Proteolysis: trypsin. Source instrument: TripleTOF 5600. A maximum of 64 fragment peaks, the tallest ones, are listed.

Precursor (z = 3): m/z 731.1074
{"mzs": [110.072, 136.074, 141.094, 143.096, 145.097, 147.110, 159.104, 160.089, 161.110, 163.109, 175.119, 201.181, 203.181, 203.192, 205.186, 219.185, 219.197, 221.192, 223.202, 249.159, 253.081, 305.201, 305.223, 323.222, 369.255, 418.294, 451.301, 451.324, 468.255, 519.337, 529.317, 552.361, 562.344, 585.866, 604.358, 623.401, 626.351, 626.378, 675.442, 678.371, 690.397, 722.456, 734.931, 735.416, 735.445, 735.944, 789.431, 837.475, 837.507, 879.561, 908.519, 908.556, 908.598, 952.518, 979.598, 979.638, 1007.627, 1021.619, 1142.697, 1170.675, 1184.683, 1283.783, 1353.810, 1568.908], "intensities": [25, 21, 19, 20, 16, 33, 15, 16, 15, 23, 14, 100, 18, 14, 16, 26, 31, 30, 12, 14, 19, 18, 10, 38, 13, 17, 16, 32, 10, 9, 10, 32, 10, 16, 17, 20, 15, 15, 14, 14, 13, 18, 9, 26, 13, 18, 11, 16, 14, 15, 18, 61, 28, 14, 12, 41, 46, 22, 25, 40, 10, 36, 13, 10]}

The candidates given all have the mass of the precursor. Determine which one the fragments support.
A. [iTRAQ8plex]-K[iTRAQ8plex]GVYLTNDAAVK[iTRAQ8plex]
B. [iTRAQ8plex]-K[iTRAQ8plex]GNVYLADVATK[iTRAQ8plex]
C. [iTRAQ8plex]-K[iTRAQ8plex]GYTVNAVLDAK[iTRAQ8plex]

Answer: B ([iTRAQ8plex]-K[iTRAQ8plex]GNVYLADVATK[iTRAQ8plex]).

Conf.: very strong, 99%
What each peak is: b4 1007.627 | b6 1283.783 | y2 552.361 | y1 451.324 | y7 1021.619 | Imm-Y 136.074 | y3 623.401 | b8^2+ M+1 735.944 | y6 908.519 | b5^2+ 585.866 | y5 837.507 | y10-18^2+ 690.397 | b1^2+ 369.255 | b8^2+ 735.445 | b9 1568.908 | y8 1184.683